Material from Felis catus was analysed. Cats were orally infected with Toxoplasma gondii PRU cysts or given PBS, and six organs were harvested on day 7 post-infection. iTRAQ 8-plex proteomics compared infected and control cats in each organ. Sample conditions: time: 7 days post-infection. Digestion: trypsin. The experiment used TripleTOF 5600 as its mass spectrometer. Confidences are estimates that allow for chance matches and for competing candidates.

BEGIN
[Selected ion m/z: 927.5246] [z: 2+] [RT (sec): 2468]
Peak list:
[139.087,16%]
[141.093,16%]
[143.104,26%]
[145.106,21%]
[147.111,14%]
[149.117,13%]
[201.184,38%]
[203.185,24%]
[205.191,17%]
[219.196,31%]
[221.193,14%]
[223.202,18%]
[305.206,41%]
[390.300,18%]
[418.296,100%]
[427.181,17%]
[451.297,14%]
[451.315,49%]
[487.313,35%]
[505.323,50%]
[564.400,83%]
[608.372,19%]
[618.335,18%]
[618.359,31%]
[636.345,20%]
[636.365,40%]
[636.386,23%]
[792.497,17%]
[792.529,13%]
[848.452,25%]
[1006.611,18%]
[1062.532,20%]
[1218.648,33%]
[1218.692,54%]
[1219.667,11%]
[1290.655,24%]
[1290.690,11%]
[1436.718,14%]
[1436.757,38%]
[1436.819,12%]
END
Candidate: [iTRAQ8plex]-ISMPDVDLDLK[iTRAQ8plex], near certain, 99%
Calculated mass: 1853.0430 Da
Bonds covered: 7 of 10
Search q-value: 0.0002
Measured neutral mass: 1853.035 Da
Residues the ladder does not order: P4-D5, V6-D7, L8-D9
Labelled peaks:
  451.32 y1
  564.40 y2
  792.53 y4
  1006.61 y6
  1218.69 y8
  1436.76 y10
  418.30 b1
  505.32 b2
  636.37 b3
  848.45 b5
  1062.53 b7
  1290.66 b9
  487.31 b2-H2O
  618.36 b3-H2O
  390.30 a1
  608.37 a3
  427.18 internal-PDVD